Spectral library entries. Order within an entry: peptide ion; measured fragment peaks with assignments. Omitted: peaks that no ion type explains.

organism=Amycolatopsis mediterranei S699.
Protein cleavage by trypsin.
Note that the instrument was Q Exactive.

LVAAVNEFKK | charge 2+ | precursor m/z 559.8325
84.081	43	imm(K-NH3)
86.097	615	imm(L/I)
120.081	103	imm(F)
129.102	126	y1-H2O+
147.113	71	y1+
185.165	999	a2+
213.159	419	b2+
242.150	44	int VAA
249.123	47	int EF-CO
275.207	63	y2+
276.171	47	int FK
277.120	58	int EF
284.196	117	b3+
355.231	47	b4+
418.235	42	y7++
422.275	81	y3+
453.756	77	y8++
503.285	43	y9++
665.362	146	y5+
764.430	133	y6+
835.466	195	y7+
906.496	920	y8+
1005.579	47	y9+
ID confidence: 99%

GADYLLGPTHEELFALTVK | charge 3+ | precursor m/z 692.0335
147.113	321	y1+
244.092	530	b3+
246.181	230	y2+
249.161	87	int YL-CO
251.103	284	int DY-CO
268.165	72	int LGP
277.154	85	int YL
279.097	103	int DY
347.229	134	y3+
492.243	101	a5+
520.242	248	b5+
531.349	88	y5+
593.823	208	y10++
644.350	73	y11++
721.388	999	y13++
777.929	706	y14++
834.467	293	y15++
920.535	114	y8+
1049.577	136	y9+
ID confidence: 99%

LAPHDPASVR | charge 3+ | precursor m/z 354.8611
86.097	999	imm(L/I)
110.071	202	imm(H)
157.133	360	a2+
158.092	45	y1-NH3+
175.119	221	y1+
185.128	148	b2+
207.124	61	int PH-CO
235.118	318	int PH
253.092	210	int HD
350.145	145	int PHD
361.218	95	y3+
391.200	260	y7++
421.181	38	int APHD
432.255	58	y4+
439.726	142	y8++
529.308	712	y5+
644.336	198	y6+
781.393	53	y7+
ID confidence: 99%

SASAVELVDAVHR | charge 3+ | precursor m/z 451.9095
110.071	103	imm(H)
131.081	999	a2+
143.118	126	int AV-CO
159.076	505	b2+
171.113	67	int AV
175.119	247	y1+
201.123	135	int VE-CO
215.103	49	int VD
228.098	71	b3-H2O+
229.117	179	int VE
258.145	122	int SAV
300.154	55	int AVE
312.178	123	y2+
348.693	51	y6++
387.186	88	int SAVE
411.246	120	y3+
460.750	69	y8-H2O++
482.283	310	y4+
519.290	54	y9++
597.310	610	y5+
696.379	424	y6+
809.463	317	y7+
938.502	308	y8+
ID confidence: 99%

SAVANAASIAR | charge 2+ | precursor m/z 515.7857
72.081	836	imm(V)
86.097	61	imm(L/I)
87.056	34	imm(N)
131.081	277	a2+
143.118	124	int AV-CO
158.092	29	y1-NH3+
159.076	435	b2+
171.113	114	int AV
175.119	127	y1+
186.087	65	int AN
229.129	30	y2-NH3+
240.133	22	b3-H2O+
246.156	58	y2+
257.124	44	int ANA
258.144	436	b3+
285.154	51	int VAN
311.171	31	b4-H2O+
329.181	65	b4+
344.154	23	int NAAS
359.238	54	y3+
426.199	88	b5-NH3+
446.271	227	y4+
497.234	33	b6-NH3+
588.345	366	y6+
685.363	56	y7-NH3+
702.388	743	y7+
756.400	99	y8-NH3+
773.425	999	y8+
855.458	26	y9-NH3+
872.492	203	y9+
ID confidence: 99%